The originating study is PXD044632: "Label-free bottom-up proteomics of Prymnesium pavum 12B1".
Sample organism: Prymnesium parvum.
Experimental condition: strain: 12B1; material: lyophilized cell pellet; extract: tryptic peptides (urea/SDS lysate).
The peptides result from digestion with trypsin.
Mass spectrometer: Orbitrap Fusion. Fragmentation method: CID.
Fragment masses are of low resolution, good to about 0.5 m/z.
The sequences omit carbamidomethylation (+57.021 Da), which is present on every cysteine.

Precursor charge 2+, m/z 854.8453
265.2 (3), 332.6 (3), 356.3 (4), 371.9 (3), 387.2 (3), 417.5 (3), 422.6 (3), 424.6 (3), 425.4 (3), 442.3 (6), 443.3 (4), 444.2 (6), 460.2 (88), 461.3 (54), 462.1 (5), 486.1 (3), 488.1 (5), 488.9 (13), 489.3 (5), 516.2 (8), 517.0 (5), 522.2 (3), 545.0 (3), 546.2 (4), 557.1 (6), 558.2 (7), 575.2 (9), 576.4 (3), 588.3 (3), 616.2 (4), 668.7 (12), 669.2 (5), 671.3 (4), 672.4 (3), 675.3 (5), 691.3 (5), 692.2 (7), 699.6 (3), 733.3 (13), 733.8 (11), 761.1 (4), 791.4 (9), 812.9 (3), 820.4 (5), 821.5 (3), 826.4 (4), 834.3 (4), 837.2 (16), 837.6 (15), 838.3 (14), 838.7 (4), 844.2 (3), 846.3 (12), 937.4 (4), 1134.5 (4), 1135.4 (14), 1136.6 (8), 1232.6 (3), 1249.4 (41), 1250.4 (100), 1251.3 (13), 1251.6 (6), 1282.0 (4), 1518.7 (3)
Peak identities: 442.3 (y4-H2O), 460.2 (y4), 558.2 (y5-NH3), 575.2 (y5), 576.4 (y5 iso1), 668.7 (y12²⁺), 733.3 (y13²⁺), 1134.5 (b10), 1249.4 (b11)
Rank 1: [Acetyl]-SDESSADERDDPTSR
Confidence: secure
Other possibilities: none in contention
Organism: Prymnesium parvum; Residues whose order the peaks leave open: S1-D2, S4-D10, P12-R15